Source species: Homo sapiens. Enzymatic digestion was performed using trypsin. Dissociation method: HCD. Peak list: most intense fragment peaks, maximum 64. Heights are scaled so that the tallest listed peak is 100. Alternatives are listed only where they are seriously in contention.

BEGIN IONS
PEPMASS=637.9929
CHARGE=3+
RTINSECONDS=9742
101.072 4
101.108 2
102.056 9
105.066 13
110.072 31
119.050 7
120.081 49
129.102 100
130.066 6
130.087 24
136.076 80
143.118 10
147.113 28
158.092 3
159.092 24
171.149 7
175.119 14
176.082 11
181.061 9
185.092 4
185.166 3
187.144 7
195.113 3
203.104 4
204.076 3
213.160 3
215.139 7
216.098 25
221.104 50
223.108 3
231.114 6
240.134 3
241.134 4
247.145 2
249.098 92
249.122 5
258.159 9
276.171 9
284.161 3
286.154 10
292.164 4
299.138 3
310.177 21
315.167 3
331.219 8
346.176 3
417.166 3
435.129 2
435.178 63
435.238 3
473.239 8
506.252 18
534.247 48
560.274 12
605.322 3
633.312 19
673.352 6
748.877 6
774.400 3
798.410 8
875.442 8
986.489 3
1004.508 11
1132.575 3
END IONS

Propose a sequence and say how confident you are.
1. (pyro)-QHWVVFKETTLSYYK, probability 0.99

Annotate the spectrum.
147.113 → y1
310.177 → y2
473.239 → y3
560.274 → y4
673.352 → y5
774.400 → y6
875.442 → y7
1004.508 → y8
1132.575 → y9
249.098 → b2
435.178 → b3
534.247 → b4
633.312 → b5
129.102 → y1-18
130.087 → y1-17
292.164 → y2-18
986.489 → y8-18
417.166 → b3-18
221.104 → a2
506.252 → a4
605.322 → a5
185.092 → int. TT-18
187.144 → int. TL-28
203.104 → int. TT
215.139 → int. TL
247.145 → int. VF
258.159 → int. WV-28
276.171 → int. FK
286.154 → int. WV
101.072 → Imm-Q
101.108 → Imm-K
102.056 → Imm-E
110.072 → Imm-H
120.081 → Imm-F
136.076 → Imm-Y
159.092 → Imm-W

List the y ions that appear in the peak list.
y1, y2, y3, y4, y5, y6, y7, y8 and y9.

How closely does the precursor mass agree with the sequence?
Using the theoretical m/z of 637.9928, one obtains an error of +0.1 ppm.